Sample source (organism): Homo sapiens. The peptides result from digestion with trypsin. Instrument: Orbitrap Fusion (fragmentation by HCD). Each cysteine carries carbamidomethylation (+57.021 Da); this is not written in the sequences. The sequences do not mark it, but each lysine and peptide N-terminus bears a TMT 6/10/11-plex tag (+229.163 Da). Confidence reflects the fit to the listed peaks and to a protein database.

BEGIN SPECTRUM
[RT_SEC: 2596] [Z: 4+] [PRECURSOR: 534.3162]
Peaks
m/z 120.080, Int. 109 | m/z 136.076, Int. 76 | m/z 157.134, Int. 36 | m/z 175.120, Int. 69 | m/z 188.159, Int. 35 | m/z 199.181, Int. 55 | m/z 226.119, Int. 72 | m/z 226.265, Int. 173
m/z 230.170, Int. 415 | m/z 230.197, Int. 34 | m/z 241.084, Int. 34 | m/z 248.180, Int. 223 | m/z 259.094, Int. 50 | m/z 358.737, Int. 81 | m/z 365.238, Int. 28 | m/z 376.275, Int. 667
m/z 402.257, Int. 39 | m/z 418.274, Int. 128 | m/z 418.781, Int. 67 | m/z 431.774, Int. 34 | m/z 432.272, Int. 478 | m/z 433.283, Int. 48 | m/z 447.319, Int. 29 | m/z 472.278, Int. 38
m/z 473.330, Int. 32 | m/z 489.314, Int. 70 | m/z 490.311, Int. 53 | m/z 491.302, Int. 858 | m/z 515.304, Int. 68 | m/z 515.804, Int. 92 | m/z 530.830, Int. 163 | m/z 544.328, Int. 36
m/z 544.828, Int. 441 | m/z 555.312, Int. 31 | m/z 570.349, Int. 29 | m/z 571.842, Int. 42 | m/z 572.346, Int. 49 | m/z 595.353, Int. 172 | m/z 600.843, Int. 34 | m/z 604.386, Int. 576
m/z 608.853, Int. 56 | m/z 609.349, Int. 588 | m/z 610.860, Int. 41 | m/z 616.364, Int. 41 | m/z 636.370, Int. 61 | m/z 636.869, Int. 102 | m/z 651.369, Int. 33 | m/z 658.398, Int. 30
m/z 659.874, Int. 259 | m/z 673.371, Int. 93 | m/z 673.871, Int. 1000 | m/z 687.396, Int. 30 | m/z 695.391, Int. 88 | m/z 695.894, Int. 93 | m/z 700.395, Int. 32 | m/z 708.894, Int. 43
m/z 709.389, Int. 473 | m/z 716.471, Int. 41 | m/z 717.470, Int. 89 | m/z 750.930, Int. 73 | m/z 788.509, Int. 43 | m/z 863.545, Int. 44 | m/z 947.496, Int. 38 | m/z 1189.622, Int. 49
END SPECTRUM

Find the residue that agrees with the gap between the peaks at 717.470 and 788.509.
Gap of 71.039 observed, consistent with residue mass 71.037 for alanine (A).

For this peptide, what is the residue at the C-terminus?
Lysine [K].

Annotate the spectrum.
376.275: y_1
491.302: y_2
604.386: y_3
717.470: y_4
788.509: y_5
716.471: b_2
358.737: b_2^2
863.545: b_3
432.272: b_3^2
544.828: b_5^2
609.349: b_6^2
673.871: b_7^2
709.389: b_8^2
226.119: PQ internal
241.084: EE-H2O internal
259.094: EE internal
120.080: immonium F
230.170: whole tag

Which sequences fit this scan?
#1 EKFPQEEAIIDK [99%]

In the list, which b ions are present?
b2, b3, b5, b6, b7 and b8.